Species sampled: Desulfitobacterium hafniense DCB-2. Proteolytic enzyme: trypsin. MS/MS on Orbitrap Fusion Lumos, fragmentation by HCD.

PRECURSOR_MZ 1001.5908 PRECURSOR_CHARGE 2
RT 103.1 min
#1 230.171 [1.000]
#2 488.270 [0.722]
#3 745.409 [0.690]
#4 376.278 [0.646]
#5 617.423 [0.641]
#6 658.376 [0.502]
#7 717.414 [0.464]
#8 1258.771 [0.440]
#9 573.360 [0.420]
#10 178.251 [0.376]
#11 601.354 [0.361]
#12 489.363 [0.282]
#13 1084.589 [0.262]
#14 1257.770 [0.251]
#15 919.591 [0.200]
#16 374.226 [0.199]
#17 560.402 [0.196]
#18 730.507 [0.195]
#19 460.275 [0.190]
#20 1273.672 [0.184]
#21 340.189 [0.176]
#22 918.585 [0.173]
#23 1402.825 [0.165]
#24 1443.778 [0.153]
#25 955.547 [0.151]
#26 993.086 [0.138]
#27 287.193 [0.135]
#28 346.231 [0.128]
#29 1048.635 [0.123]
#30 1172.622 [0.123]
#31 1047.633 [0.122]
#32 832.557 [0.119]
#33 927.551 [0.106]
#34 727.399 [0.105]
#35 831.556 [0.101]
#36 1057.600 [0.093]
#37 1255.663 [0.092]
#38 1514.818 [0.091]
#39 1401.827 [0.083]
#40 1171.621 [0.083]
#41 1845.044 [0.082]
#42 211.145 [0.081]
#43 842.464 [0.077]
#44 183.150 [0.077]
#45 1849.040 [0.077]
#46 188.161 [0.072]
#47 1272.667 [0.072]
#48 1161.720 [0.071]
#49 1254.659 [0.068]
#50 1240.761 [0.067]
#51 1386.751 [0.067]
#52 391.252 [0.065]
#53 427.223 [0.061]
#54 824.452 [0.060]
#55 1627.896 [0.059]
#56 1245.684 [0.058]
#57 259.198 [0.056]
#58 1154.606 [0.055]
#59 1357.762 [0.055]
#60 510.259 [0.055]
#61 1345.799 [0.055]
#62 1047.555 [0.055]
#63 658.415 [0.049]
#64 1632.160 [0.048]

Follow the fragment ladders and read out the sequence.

With a charge of 2+, the precursor at m/z 1001.5908 amounts to 2001.167 Da as a neutral molecule.

The y series is read from the C-terminus and starts from water plus a proton (19.018):
y1 376.278: +357.260 = K(+229.16)
y2 489.363: +113.085 = L/I
y3 560.402: +71.039 = A
y4 617.423: +57.021 = G
y5 730.507: +113.084 = L/I
y6 831.556: +101.049 = T
y7 918.585: +87.029 = S
y8 1047.633: +129.048 = E
y10 1257.770: +210.137 = perhaps L/I + P (order unknown)
y12 1401.827: +144.057 = perhaps G + S (order unknown)
Remaining mass between the last y ion and MH+: 600.35 = a stretch that the mass alone does not identify

Stepping through the b ions from the N-terminus, beginning from a proton (1.007):
b1 287.193: +286.186 = G with the terminal +229.16
b2 374.226: +87.033 = S
b3 488.270: +114.044 = N
b4 601.354: +113.084 = L/I
b5 658.376: +57.022 = G
b6 745.409: +87.033 = S
b7 842.464: +97.055 = P
b8 955.547: +113.083 = L/I
b9 1084.589: +129.042 = E
b10 1171.621: +87.032 = S
b11 1272.667: +101.046 = T

The peptide matched here is [TMT6plex]-GSNLGSPLESTIGALK[TMT6plex]; its mass is calculated as 2001.151 Da. Telling L from I takes more than these masses.

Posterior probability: 0.99
Fragment annotation: 230.171 [cleaved tag], 488.270 [b3], 745.409 [b6], 376.278 [y1], 617.423 [y4], 658.376 [b5], 717.414 [a6], 573.360 [a4], 601.354 [b4], 489.363 [y2], 1084.589 [b9], 1257.770 [y10], 919.591 [y7 iso1], 374.226 [b2], 560.402 [y3], 730.507 [y5], 460.275 [a3], 340.189 [int. PLE], 918.585 [y7], 955.547 [b8], 287.193 [b1], 346.231 [a2], 1048.635 [y8 iso1], 1047.633 [y8], 927.551 [a8], 727.399 [b6-H2O], 831.556 [y6], 1255.663 [b11-H2O iso1], 1401.827 [y12], 1171.621 [b10], 211.145 [int. PL], 842.464 [b7], 183.150 [int. PL-CO], 1272.667 [b11], 1254.659 [b11-H2O], 427.223 [int. SPLE], 824.452 [b7-H2O], 259.198 [a1], 1154.606 [b10-NH3]